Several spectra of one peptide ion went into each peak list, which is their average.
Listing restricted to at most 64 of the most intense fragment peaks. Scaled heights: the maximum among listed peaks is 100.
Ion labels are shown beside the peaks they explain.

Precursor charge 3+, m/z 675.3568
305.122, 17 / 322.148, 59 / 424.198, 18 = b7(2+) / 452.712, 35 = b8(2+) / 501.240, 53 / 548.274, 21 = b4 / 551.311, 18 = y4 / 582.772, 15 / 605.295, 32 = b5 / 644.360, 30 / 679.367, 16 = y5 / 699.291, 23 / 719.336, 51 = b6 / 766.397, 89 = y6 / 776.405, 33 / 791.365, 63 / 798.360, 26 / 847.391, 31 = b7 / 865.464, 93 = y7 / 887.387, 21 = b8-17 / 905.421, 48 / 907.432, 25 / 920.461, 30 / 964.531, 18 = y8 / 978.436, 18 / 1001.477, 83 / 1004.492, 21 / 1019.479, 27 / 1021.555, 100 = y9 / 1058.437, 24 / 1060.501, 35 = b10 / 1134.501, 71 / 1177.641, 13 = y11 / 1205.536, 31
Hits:
- RVEYGNQGVGVVSQQLYK | 99%
Modified residues: none
Formula: C89H142N26O28
Theoretical neutral mass: 2023.0487 Da
Share of listed intensity explained: 46%
Cleavages seen: 11 of 17
Order taken from the database: R1-Y4, Q15-K18

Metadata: Species of origin: Zea mays. How were the ions fragmented? By CID.